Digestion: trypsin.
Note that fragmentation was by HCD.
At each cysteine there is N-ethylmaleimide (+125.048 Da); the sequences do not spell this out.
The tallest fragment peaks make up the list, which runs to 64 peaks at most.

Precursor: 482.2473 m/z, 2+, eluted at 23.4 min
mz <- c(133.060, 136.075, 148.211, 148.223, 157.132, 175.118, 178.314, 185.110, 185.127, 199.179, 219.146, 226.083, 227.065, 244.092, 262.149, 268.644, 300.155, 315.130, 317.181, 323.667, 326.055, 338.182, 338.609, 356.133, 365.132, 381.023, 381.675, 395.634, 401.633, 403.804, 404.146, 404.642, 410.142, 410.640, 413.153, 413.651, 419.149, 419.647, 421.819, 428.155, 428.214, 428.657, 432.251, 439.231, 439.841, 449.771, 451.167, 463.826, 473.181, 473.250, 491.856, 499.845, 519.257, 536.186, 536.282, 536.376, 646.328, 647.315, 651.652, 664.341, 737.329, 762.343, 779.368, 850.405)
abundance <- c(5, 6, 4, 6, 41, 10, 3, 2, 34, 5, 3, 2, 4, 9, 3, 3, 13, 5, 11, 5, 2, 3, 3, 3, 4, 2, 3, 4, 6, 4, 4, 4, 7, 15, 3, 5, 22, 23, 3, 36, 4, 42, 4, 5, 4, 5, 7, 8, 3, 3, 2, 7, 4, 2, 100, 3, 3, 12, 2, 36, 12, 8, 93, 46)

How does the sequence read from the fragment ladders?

For the precursor at m/z 482.2473 in charge state 2+, the neutral mass is 962.480 Da.

Here is the y series, read from the C-terminus and starting from water plus a proton (19.018):
y1 175.118: +156.100 = R
y2 338.182: +163.064 = Y
y3 439.231: +101.049 = T
y4 536.282: +97.051 = P
y5 664.341: +128.059 = Q
y6 779.368: +115.027 = D
y7 850.405: +71.037 = A
Subtracting the last y ion from MH+: 113.08 = L/I

With a proton (1.007) as the starting point, the b ladder from the N-terminus reads:
b2 185.127: +184.120 = perhaps A + L/I (order unknown)
b3 300.155: +115.028 = D
b4 428.214: +128.059 = Q

Calculated mass 962.482 Da; matched peptide LADQPTYR. The mass differences alone cannot distinguish L from I.

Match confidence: 0.99
Assignments: [(175.12, "y1 +R"), (338.18, "y2 +Y"), (439.23, "y3 +T"), (536.28, "y4 +P"), (268.64, "y4(2+)"), (664.34, "y5 +Q"), (779.37, "y6 +D"), (850.41, "y7 +A"), (185.13, "b2 +LA"), (300.16, "b3 +D"), (428.21, "b4 +Q"), (519.26, "y4-NH3"), (646.33, "y5-H2O"), (647.32, "y5-NH3"), (323.67, "y5-H2O(2+)"), (762.34, "y6-NH3"), (381.68, "y6-NH3(2+)"), (157.13, "a2"), (244.09, "internal DQ"), (315.13, "internal ADQ"), (136.08, "imm. Y")]